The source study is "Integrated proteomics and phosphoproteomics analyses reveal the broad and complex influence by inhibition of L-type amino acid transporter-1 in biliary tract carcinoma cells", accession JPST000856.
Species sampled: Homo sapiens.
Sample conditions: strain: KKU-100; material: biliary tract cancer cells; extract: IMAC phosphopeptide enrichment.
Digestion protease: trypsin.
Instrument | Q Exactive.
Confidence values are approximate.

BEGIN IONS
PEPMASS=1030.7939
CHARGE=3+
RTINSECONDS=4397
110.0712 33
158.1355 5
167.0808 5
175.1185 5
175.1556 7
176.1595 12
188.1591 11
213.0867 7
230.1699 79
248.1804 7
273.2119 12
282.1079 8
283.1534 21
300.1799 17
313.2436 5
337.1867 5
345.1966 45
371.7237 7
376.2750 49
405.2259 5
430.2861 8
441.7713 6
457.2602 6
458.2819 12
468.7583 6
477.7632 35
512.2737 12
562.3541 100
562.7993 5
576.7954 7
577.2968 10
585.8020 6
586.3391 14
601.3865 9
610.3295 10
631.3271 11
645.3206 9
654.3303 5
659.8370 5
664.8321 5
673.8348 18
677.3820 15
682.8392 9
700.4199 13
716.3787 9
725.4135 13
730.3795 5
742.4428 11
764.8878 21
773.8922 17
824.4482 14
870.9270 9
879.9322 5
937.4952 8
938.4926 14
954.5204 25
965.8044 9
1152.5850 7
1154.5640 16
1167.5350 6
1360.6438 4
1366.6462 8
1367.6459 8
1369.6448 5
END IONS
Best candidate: [+229.1629]-DIQRPDS[+79.9663]EHGLS[+79.9663]PDSENFDWK[+229.1629]
Conf.: moderate
Alternative assignments: [+229.1629]-DIQRPDS[+79.9663]EHGLSPDS[+79.9663]ENFDWK[+229.1629] - very low
Same sequence; the site is what is uncertain.
Source protein: Adenomatous polyposis coli protein (APC, P25054)
Taxon: Homo sapiens
Identified fragments for the leading candidate: {"y1": 376.2750, "y2": 562.3541, "y3": 677.3820, "y4": 824.4482, "y5": 938.4926, "y7": 1154.5640, "y9": 1366.6462, "b1": 345.1966, "b2": 458.2819, "b3": 586.3391, "b4": 742.4428, "b4 2+": 371.7237, "b6": 954.5204, "b6 2+": 477.7632, "b4-NH3": 725.4135, "b6-NH3": 937.4952, "b6-H2O 2+": 468.7583, "b7-H3PO4 2+": 512.2737, "b8-H3PO4": 1152.5850, "b8-H3PO4 2+": 576.7954, "b9-H3PO4 2+": 645.3206, "b10-H3PO4 2+": 673.8348, "b11-H3PO4 2+": 730.3795, "a2": 430.2861, "int. PD": 213.0867, "immonium H": 110.0712, "cleaved tag": 230.1699, "y9 iso1": 1367.6459}